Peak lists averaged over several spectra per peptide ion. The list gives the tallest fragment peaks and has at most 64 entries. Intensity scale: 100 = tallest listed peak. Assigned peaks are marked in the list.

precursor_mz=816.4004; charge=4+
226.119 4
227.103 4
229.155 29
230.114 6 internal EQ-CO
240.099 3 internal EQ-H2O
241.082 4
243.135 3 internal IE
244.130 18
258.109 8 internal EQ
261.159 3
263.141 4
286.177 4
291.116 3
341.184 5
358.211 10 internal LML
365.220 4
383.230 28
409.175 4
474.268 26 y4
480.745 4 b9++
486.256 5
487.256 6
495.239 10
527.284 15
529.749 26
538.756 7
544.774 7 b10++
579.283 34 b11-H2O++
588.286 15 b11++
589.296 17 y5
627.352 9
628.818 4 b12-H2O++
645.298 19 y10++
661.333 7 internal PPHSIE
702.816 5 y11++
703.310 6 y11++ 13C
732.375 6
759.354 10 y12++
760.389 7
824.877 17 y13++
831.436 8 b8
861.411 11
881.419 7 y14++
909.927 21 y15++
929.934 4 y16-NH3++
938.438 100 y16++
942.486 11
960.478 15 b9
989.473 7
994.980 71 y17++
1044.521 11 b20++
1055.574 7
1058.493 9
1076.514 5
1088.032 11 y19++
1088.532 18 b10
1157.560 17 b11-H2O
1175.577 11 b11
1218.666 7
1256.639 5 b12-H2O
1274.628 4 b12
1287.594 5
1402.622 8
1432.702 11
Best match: VPPHSIEAEQSVLGGLMLDNERWDDVAER
Assignment confidence: 99%
Close rivals: none
Chemical formula: C140H220N40O48S
Intensity explained: 64%
Protein: Replicative DNA helicase DnaB (dnaB, P0ACB0)
Protein positions: 26-54
Order taken from the database: V1-A8, E21-D24, V26-R29

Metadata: Species of origin: Escherichia coli. Dissociation method: HCD.